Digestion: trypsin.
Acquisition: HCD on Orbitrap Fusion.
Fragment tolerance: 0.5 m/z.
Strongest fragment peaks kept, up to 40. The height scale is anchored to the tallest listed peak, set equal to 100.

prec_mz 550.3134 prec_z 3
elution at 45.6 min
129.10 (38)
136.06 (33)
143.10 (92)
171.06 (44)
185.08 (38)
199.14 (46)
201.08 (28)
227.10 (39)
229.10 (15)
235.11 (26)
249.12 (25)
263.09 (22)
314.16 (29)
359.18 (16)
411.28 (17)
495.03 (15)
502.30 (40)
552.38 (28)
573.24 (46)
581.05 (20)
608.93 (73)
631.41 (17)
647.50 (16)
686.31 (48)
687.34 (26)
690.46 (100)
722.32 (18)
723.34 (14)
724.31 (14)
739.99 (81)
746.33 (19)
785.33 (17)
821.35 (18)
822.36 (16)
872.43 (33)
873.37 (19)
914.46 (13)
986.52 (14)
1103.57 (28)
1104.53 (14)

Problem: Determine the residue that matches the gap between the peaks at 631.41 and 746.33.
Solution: The two peaks differ by 114.92; this matches aspartate (D), residue mass 115.03.

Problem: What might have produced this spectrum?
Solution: GIVYIDEIDKISRK (firm)

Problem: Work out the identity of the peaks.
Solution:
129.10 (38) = y1-H2O
136.06 (33) = imm Y
143.10 (92) = a2
171.06 (44) = b2
185.08 (38) = ?
199.14 (46) = ?
201.08 (28) = ?
227.10 (39) = ?
229.10 (15) = ?
235.11 (26) = ?
249.12 (25) = ?
263.09 (22) = ?
314.16 (29) = ?
359.18 (16) = ?
411.28 (17) = ?
495.03 (15) = y8++
502.30 (40) = ?
552.38 (28) = y9++
573.24 (46) = ?
581.05 (20) = ?
608.93 (73) = y10++
631.41 (17) = y5
647.50 (16) = ?
686.31 (48) = ?
687.34 (26) = ?
690.46 (100) = y11++
722.32 (18) = ?
723.34 (14) = ?
724.31 (14) = ?
739.99 (81) = y12++
746.33 (19) = y6
785.33 (17) = ?
821.35 (18) = ?
822.36 (16) = ?
872.43 (33) = ?
873.37 (19) = ?
914.46 (13) = ?
986.52 (14) = ?
1103.57 (28) = y9
1104.53 (14) = y9 isotope